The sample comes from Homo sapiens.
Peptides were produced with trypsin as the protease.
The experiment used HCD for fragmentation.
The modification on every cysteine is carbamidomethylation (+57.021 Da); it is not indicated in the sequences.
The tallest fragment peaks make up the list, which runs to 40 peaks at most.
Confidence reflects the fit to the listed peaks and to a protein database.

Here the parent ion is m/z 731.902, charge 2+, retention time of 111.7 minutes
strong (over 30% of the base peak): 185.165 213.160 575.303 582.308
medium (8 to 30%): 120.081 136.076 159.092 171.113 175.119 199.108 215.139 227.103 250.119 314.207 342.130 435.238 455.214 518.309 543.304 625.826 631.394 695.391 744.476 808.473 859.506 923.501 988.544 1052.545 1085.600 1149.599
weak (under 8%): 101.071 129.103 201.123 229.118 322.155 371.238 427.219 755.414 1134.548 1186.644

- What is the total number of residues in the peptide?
  Peptide length = 12 residues.

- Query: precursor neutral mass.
  The calculation (m/z − 1.00728) × 2 returns 1461.789 Da.

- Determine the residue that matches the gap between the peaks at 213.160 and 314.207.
  The spacing comes out at 101.047. That corresponds to threonine (T), residue mass 101.048.

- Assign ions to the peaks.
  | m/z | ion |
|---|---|
| 175.119 | y1 +R |
| 322.155 | y2 +M[Oxidation] |
| 435.238 | y3 +L |
| 582.308 | y4 +F |
| 695.391 | y5 +L |
| 808.473 | y6 +L |
| 923.501 | y7 +D |
| 1052.545 | y8 +E |
| 1149.599 | y9 +P |
| 575.303 | y9^2+ |
| 625.826 | y10^2+ +T |
| 213.160 | b2 +VI |
| 314.207 | b3 +T |
| 371.238 | y3-64 |
| 518.309 | y4-64 |
| 631.394 | y5-64 |
| 744.476 | y6-64 |
| 859.506 | y7-64 |
| 988.544 | y8-64 |
| 1085.600 | y9-64 |
| 543.304 | y9-64^2+ |
| 1186.644 | y10-64 |
| 185.165 | a2 |
| 171.113 | internal-TP-28 |
| 199.108 | internal-TP |
| 201.123 | internal-DL-28 |
| 215.139 | internal-IT |
| 227.103 | internal-PE |
| 229.118 | internal-DL |
| 342.130 | internal-PED |
| 455.214 | internal-PEDL |
| 120.081 | imm F |

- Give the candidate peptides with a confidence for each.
  VITPEDLLFLM[Oxidation]R (99%)

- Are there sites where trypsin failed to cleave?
  Count: 0.